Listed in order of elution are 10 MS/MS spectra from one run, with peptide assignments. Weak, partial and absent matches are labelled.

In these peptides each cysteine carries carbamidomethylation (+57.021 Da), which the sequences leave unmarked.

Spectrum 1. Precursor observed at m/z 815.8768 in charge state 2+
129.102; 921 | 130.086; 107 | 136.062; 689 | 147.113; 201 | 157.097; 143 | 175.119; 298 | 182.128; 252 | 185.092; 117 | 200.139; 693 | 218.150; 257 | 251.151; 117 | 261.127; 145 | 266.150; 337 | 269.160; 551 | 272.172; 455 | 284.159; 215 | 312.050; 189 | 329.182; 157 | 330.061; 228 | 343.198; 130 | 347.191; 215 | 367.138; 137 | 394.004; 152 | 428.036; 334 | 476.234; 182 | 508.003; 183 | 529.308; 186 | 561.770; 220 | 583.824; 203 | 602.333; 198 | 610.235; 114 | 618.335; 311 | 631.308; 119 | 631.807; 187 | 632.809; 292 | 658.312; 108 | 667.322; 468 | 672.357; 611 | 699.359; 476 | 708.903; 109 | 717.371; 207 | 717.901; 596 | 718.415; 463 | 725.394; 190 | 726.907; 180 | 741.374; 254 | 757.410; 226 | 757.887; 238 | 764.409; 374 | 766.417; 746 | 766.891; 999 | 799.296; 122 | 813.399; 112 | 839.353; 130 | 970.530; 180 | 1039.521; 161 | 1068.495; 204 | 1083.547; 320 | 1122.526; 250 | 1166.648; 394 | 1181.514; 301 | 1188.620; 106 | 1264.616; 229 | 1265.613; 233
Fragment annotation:
ion	m/z
y1 +K	147.11
y2 +A	218.15
y3 +E	347.19
y4 +E	476.23
y6 +PV	672.36
y7 +S(ph)	839.35
y9 +TK	1068.50
y11 +PV	1264.62
y11++	632.81
b2 +AK	200.14
b3 +S(ph)	367.14
y1-H2O	129.10
y1-NH3	130.09
y3-H2O	329.18
y7-H3PO4	741.37
y11-H3PO4	1166.65
y11-H3PO4++	583.82
y12-H3PO4++	667.32
b2-H2O	182.13
b3-H3PO4	269.16
b12-H3PO4++	658.31
parent-H3PO4++	766.89
y11 isotope	1265.61
Peptide: AKS(ph)PVTKS(ph)PVEEAK [secure]
Monoisotopic mass: 1629.7416 Da | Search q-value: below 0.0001

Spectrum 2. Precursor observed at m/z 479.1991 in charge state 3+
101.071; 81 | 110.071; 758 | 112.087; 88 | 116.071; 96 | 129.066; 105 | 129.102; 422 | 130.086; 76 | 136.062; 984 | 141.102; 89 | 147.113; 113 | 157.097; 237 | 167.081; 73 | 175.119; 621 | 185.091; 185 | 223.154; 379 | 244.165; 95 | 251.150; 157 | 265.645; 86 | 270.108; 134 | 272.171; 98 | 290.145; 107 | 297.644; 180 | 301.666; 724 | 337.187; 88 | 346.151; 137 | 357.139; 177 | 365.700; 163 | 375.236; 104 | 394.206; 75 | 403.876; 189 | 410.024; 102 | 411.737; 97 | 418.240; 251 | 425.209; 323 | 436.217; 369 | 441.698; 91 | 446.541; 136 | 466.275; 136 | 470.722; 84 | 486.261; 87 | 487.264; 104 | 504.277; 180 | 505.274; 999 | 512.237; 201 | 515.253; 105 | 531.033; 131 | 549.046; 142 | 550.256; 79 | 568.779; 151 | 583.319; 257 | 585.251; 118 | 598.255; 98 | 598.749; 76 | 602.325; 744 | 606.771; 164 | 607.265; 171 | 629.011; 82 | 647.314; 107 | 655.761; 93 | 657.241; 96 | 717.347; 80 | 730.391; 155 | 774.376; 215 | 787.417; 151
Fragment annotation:
ion	m/z
y1 +R	175.12
y4 +M(ox)VE	550.26
y5 +P	647.31
b2 +HI	251.15
y5-CH4SO	583.32
y8-H3PO4++	470.72
b6-H3PO4++	346.15
a2	223.15
parent-H3PO4+++	446.54
imm. H	110.07
imm. R-NH3	112.09
Peptide: HIM(ox)SHS(ph)PM(ox)VER [probable] / HIM(ox)S(ph)HSPM(ox)VER [outside chance]
The peaks do not settle the modification site.
Monoisotopic mass: 1434.5785 Da | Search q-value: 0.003

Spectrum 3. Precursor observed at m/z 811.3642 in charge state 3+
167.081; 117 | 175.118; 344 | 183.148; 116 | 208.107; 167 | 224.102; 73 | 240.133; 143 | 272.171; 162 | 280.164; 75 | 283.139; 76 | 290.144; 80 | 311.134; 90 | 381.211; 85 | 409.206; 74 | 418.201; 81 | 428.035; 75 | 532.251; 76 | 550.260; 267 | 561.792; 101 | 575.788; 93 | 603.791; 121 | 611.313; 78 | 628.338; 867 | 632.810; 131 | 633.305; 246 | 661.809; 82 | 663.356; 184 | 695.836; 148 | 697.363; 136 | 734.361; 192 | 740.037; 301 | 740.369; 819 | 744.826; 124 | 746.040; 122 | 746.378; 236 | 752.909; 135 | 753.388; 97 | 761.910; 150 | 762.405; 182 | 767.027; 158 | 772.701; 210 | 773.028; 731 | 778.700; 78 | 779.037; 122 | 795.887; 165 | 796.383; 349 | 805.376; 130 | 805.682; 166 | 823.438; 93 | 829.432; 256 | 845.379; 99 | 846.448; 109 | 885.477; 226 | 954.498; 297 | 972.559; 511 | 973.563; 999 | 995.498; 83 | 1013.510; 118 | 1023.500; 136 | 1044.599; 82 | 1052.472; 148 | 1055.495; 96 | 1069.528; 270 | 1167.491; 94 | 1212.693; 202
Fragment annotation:
ion	m/z
y1 +R	175.12
y2 +D	290.14
y3 +Q	418.20
y5 +PL	628.34
y9	1052.47
y10 +D	1167.49
y13++ +PSH	744.83
b3 +QPG	283.14
y5-NH3	611.31
y6-H3PO4	697.36
y9-H3PO4	954.50
y10-H3PO4	1069.53
y11-H3PO4++	603.79
y13-H3PO4++	695.84
b2-H2O	208.11
b6-NH3	663.36
b8-H3PO4	846.45
parent-H3PO4+++	778.70
parent-NH3+++	805.68
parent-H3PO4+++ isotope	779.04
Peptide: QPGLRQPS(ph)PSHDGSLS(ph)PLQDR [probable]
Monoisotopic mass: 2431.0683 Da | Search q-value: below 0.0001

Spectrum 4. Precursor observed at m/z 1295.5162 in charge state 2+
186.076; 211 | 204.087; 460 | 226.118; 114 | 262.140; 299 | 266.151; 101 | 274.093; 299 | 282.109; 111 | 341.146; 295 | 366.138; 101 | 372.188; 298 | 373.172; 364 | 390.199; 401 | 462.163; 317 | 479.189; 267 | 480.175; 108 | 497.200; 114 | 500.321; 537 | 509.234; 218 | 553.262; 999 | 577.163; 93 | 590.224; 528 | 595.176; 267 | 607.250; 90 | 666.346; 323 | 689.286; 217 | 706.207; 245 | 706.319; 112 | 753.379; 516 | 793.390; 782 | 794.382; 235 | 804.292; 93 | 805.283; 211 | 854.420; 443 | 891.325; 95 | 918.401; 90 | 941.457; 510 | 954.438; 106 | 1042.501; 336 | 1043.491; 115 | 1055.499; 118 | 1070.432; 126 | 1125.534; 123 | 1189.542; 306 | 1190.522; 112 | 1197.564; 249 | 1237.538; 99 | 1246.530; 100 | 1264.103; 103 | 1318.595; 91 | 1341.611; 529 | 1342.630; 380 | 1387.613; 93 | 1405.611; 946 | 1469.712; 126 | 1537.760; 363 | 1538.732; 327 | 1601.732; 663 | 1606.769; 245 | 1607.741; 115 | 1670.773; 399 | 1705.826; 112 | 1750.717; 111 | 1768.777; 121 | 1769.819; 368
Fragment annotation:
ion	m/z
y2 +DK	262.14
y3 +Q	390.20
y4 +Y	553.26
y5 +L	666.35
y6 +S	753.38
y7 +T	854.42
y8 +S	941.46
y9 +T	1042.50
y10 +M(ox)	1189.54
y11 +E	1318.60
y12 +S	1405.61
y14 +PV	1601.73
b5	595.18
y3-H2O	372.19
y3-NH3	373.17
y12-CH4SO	1341.61
y12-H2O	1387.61
y15-H3PO4	1670.77
y15-H2O	1750.72
y16-H3PO4	1769.82
b5-H3PO4	497.20
b5-H2O	577.16
b6-NH3	706.21
b7-H2O	804.29
b7-NH3	805.28
b8-H3PO4	891.33
parent-H3PO4++	1246.53
internal PDQ	341.15
Peptide: QSS(ph)PDQVS(ph)PVSEM(ox)TSTSLYQDK [favoured] / QS(ph)SPDQVS(ph)PVSEM(ox)TSTSLYQDK [outside chance]
The peaks do not settle the modification site.

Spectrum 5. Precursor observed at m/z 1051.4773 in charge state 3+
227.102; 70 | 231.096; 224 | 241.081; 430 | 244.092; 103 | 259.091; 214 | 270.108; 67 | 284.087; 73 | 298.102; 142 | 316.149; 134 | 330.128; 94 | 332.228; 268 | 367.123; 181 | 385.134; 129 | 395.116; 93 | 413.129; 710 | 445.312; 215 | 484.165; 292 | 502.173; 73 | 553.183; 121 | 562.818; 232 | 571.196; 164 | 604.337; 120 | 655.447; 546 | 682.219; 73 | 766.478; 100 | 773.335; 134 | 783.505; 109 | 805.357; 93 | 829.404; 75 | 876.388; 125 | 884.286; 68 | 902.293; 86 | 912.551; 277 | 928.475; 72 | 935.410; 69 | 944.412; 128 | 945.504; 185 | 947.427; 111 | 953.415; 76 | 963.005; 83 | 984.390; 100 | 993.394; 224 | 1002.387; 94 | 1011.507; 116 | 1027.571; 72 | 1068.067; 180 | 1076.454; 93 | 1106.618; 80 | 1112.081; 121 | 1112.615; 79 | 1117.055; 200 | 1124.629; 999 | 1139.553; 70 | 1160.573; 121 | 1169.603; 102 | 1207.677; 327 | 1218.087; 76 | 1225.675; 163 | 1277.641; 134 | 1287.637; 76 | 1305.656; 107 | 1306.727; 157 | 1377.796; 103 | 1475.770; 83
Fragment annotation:
ion	m/z
y3 +GKK	332.23
y4 +L	445.31
y6 +PI	655.45
y7 +Q	783.51
y8 +E	912.55
y9 +D	1027.57
y10 +P	1124.63
y10++	562.82
y21++	1117.06
y22++ +S	1160.57
y23++ +D	1218.09
b2 +EE	259.09
b5 +GDA	502.17
y7-NH3	766.48
y10-H2O	1106.62
y11-H3PO4	1207.68
y11-H2O	1287.64
y11-H3PO4++	604.34
y12-H3PO4	1306.73
y19-H3PO4++	963.01
y21-H3PO4++	1068.07
b2-H2O	241.08
b3-H2O	298.10
b4-H2O	413.13
b5-H2O	484.17
b6-H2O	571.20
b9-H2O	902.29
a2	231.10
internal GDA	244.09
Peptide: EEGDASEDSPLSSASSQAVT(ph)PDEQPILGKK [probable]
Monoisotopic mass: 3151.4082 Da

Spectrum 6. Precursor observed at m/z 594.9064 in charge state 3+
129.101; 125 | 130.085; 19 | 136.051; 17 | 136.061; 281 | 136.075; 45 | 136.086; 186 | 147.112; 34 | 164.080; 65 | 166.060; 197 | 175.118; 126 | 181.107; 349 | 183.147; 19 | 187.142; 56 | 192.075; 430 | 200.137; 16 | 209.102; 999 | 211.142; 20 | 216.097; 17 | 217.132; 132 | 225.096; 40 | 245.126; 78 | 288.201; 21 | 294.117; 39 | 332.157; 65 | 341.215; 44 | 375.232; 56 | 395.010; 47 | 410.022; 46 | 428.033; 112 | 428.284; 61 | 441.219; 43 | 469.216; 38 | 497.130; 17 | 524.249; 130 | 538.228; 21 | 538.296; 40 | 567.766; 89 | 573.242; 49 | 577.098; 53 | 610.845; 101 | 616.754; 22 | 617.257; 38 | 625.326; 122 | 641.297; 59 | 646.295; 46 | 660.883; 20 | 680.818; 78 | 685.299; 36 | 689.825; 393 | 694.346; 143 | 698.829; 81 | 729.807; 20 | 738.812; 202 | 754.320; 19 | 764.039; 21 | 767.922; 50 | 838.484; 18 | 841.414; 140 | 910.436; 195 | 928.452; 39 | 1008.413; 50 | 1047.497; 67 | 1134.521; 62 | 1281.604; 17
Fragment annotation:
ion	m/z
y1 +R	175.12
y2 +I	288.20
y3 +S	375.23
y4 +Y	538.30
y5 +S	625.33
b2 +AH	209.10
y6-H3PO4	694.35
y7-H3PO4	841.41
y8-H3PO4	1008.41
y9-H3PO4++	573.24
y10-H3PO4++	616.75
y12-H3PO4++	738.81
a2	181.11
internal PFS	332.16
internal HPFS	469.22
imm. Y	136.08
Peptide: AHPFSHS(ph)FS(ph)SYSIR [favoured] / AHPFS(ph)HSFS(ph)SYSIR [outside chance]
The peaks do not settle the modification site.

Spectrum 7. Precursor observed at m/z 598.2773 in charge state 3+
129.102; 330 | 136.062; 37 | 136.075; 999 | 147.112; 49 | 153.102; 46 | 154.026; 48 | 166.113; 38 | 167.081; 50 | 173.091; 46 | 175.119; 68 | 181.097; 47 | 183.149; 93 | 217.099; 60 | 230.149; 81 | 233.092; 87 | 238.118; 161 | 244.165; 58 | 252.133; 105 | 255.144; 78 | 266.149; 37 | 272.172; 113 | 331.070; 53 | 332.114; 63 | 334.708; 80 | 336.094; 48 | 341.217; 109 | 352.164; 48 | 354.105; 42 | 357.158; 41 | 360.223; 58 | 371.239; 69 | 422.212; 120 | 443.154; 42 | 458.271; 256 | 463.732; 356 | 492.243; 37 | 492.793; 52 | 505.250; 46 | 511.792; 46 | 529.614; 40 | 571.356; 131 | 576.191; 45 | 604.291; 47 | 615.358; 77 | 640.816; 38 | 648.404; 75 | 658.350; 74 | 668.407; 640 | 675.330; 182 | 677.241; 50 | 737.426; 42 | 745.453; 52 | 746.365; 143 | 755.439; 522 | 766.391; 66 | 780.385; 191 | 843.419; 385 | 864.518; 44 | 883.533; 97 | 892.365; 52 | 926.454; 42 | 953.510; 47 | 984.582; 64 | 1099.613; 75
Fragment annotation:
ion	m/z
y1 +R	175.12
y2 +P	272.17
y3 +V	371.24
y4 +S	458.27
y5 +L	571.36
y6 +P	668.41
y6++	334.71
y7 +S	755.44
y8 +K	883.53
y9 +T	984.58
y9++	492.79
y10 +D	1099.61
y12++ +SE	658.35
b2 +YS(ph)	331.07
y2-NH3	255.14
y7-H2O	737.43
y14-H3PO4++	766.39
b2-H3PO4	233.09
internal TK	230.15
imm. Y	136.08
Peptide: YS(ph)FSEDTKSPLSVPR [secure]
Monoisotopic mass: 1791.8080 Da

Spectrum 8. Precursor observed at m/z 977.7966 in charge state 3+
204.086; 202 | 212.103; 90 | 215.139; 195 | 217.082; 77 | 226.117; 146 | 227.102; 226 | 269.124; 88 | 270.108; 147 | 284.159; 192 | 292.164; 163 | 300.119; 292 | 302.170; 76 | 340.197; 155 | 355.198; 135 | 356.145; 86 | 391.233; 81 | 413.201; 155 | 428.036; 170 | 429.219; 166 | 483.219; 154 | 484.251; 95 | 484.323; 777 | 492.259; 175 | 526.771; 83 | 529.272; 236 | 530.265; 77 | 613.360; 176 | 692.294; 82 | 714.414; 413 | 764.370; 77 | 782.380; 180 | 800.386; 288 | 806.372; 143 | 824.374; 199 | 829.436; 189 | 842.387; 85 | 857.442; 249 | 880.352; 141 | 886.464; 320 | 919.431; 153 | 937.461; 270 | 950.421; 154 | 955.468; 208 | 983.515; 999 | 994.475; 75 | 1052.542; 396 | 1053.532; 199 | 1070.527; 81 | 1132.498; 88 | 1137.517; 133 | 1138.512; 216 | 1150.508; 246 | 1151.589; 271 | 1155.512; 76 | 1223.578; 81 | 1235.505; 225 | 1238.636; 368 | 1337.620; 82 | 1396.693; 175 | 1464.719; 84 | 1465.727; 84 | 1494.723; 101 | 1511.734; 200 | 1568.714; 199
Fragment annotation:
ion	m/z
y4	484.32
y5 +E	613.36
y6 +T	714.41
y7 +D	829.44
y8 +G	886.46
y9 +P	983.52
y9++	492.26
y10 +S(ph)	1150.51
y22++	1138.51
b2 +TL	215.14
b3 +S	302.17
b9	842.39
b10 +L	955.47
b13 +GPN	1223.58
b16 +VDG	1494.72
y10-H3PO4	1052.54
y10-H2O	1132.50
y10-H3PO4++	526.77
y11-H3PO4	1151.59
y12-H3PO4	1238.64
y14-H3PO4	1396.69
y15-H3PO4	1511.73
b3-H2O	284.16
b4-H2O	355.20
b9-H2O	824.37
b10-H2O	937.46
b11-H2O	994.48
internal PN	212.10
internal DT	217.08
internal EP	227.10
internal GPN	269.12
internal GPD	270.11
internal PNVDG	483.22
Peptide: TLSAEGPDALGPNVDGTSVS(ph)PGDTEPVIR [secure]
Monoisotopic mass: 2930.3546 Da | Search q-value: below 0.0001

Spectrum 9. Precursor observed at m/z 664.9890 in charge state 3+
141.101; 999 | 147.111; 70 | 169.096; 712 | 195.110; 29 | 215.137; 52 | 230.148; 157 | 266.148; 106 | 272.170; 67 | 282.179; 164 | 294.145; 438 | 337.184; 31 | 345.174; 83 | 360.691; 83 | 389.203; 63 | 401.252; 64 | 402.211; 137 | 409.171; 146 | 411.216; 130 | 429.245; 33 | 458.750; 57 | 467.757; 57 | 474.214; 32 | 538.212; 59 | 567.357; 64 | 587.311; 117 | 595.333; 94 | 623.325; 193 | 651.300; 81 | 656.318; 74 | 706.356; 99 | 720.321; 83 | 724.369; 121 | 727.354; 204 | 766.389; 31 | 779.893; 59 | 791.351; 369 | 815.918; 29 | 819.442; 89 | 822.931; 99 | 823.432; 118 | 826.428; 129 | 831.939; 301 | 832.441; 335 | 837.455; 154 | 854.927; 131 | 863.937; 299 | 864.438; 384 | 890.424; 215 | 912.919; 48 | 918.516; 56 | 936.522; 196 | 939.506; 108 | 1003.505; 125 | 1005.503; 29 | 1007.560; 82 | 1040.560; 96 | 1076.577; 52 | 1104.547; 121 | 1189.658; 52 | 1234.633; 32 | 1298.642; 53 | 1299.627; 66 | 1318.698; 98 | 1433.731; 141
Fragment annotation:
ion	m/z
y1 +K	147.11
y2 +M(ox)	294.15
y3 +D	409.17
y4 +E	538.21
y5 +L	651.30
y16++	912.92
b2 +AP	169.10
b3 +P	266.15
b4 +A	337.18
y2-CH4SO	230.15
y3-CH4SO	345.17
y4-CH4SO	474.21
y6-H3PO4	720.32
y7-H3PO4	791.35
y8-H3PO4	890.42
y9-H3PO4	1003.51
y10-H3PO4	1104.55
y14-H3PO4++	779.89
y16-H3PO4++	863.94
a2	141.10
internal PP	195.11
internal TL	215.14
internal PAL	282.18
internal PALF	429.25
internal PALFGH	623.33
y16-H3PO4++ isotope	864.44
Peptide: APPALFGHTLVAS(ph)LEDM(ox)K [secure]
Monoisotopic mass: 1991.9428 Da | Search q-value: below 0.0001

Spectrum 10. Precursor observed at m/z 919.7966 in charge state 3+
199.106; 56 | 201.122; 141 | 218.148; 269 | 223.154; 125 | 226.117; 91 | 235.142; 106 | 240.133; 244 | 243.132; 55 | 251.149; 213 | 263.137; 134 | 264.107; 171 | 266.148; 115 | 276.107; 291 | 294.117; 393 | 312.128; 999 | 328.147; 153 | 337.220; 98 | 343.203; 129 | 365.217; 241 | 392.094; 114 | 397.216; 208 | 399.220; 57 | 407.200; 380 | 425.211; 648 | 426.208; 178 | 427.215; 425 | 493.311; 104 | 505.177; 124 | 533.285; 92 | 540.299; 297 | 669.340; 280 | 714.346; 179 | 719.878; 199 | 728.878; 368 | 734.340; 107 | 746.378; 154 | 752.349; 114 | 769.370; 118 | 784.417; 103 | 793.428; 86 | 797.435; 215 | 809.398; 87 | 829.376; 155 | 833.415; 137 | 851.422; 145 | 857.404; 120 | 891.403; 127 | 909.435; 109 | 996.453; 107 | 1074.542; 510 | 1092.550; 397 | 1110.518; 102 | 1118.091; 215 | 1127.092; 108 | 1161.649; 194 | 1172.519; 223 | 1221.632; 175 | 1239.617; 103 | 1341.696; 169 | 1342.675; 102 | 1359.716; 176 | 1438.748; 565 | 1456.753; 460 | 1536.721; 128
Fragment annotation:
ion	m/z
y2 +AK	218.15
y5 +ISD	533.29
y7 +FE	809.40
y10 +PVS(ph)	1172.52
y14	1536.72
b3 +SSH	312.13
b4 +L	425.21
b7 +PTE	752.35
b8 +V	851.42
b8++	426.21
b11 +IEK	1221.63
b15++	793.43
y2-NH3	201.12
y10-H3PO4	1074.54
y13-H3PO4	1341.70
y14-H3PO4	1438.75
y14-H3PO4++	719.88
y21-H3PO4++	1118.09
b3-H2O	294.12
b4-H2O	407.20
b7-H2O	734.34
b8-H2O	833.42
b15-H2O++	784.42
a4	397.22
internal PT	199.11
internal HL-CO	223.15
internal IE	243.13
internal HL	251.15
internal PPA	266.15
internal PTE	328.15
internal PPAV	365.22
internal PTEV	427.22
internal PTEVI	540.30
internal PTEVIE	669.34
Peptide: SSHLPTEVIEKPPAVPVS(ph)FEISDAK [probable]
Monoisotopic mass: 2756.3674 Da | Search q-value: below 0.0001

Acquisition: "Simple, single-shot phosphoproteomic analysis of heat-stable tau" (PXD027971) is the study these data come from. The study's record names Macaca mulatta and Rattus norvegicus. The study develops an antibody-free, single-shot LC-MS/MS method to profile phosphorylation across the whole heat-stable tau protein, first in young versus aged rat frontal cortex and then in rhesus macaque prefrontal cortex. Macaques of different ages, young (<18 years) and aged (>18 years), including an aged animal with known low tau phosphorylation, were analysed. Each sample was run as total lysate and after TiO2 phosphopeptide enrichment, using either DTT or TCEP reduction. Conditions of this sample: material: dorsolateral prefrontal cortex; time: 25.3 years of age; age group: aged; extract: heat-stable fraction, TiO2 phosphopeptide enrichment. Cleaved with trypsin. The spectra were recorded on Q Exactive.